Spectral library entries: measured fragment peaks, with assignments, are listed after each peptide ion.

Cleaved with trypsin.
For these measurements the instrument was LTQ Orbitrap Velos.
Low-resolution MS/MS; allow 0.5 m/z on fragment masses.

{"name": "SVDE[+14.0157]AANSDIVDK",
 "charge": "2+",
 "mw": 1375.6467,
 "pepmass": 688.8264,
 "peaks": [[670.2, 1000], [671.2, 897], [861.4, 592, "y8"], [679.0, 513], [790.4, 407, "y7"], [932.4, 372, "y9"], [679.9, 348], [595.9, 333, "y11(2+)"], [672.2, 315], [862.4, 267, "y8 isotope"], [676.4, 250, "y6"], [587.4, 245], [654.4, 226], [498.3, 225, "b5-18"], [652.4, 218], [644.4, 211], [1190.5, 210, "y11"], [589.4, 202, "y5"], [361.2, 188, "y3"], [645.4, 187], [553.3, 185], [651.6, 185], [569.3, 182, "b6-18"], [635.5, 180], [643.5, 179], [516.2, 177, "b5"], [571.4, 175], [653.4, 174], [634.6, 173], [933.4, 173, "y9 isotope"], [791.3, 156, "y7 isotope"], [655.4, 147], [660.5, 137], [1191.4, 136, "y11 isotope"], [666.5, 133], [626.4, 132], [636.5, 125], [662.5, 124], [673.4, 123], [440.3, 123], [657.5, 122], [661.5, 122], [642.5, 119], [677.4, 119, "y6 isotope"], [535.4, 119], [658.5, 110], [1016.4, 102, "b10"], [458.3, 102], [1115.5, 101, "b11"], [656.6, 101], [625.5, 101], [262.1, 99, "y2"], [586.5, 98], [1075.5, 93, "y10"], [422.2, 91], [659.5, 91], [445.2, 90, "b4"], [665.6, 90], [844.4, 88, "y8-17"], [667.4, 88], [603.3, 86], [302.1, 82, "b3"], [590.4, 82, "y5 isotope"], [999.4, 81, "b10-17"]]}
How sure: probable, 90%